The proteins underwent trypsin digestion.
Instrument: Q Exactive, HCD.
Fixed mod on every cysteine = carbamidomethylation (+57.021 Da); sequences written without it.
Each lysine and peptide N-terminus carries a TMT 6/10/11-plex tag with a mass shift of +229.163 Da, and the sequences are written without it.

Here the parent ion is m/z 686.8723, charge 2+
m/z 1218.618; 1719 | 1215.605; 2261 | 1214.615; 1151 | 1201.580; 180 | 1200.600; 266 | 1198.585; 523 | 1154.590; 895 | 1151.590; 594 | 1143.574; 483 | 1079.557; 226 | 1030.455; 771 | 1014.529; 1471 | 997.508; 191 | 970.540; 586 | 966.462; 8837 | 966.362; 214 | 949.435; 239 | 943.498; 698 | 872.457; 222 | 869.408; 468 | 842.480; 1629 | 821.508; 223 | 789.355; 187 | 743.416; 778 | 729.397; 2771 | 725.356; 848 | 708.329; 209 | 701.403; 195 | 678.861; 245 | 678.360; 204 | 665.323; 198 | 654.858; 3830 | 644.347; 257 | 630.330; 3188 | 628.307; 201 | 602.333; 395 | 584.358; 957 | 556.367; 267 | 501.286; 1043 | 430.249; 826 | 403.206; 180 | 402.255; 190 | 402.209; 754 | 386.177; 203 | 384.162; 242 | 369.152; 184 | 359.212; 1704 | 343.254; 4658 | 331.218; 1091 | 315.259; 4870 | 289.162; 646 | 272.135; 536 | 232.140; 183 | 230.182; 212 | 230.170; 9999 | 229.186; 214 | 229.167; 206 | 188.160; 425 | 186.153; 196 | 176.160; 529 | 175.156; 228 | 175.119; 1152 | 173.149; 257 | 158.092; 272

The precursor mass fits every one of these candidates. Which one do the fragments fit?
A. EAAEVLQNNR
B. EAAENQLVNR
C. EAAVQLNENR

Option A. Count the b and y ions that match: 15 for A, 10 for B and 8 for C.

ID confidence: 0.99
Interpreted peaks: y1-NH3 158.092, y1 175.119, whole tag 230.170, y2-NH3 272.135, y2 289.162, a1 331.218, b1 359.212, y3-NH3 386.177, a2 402.255, y3 403.206, b2 430.249, b3 501.286, a4 602.333, b4 630.330, y5 644.347, precursor-NH3++ 678.360, precursor-NH3++ isotope 678.861, a5 701.403, b5 729.397, y6 743.416, b6 842.480, y7 872.457, y8 943.498, b7 970.540, y9-NH3 997.508, y9 1014.529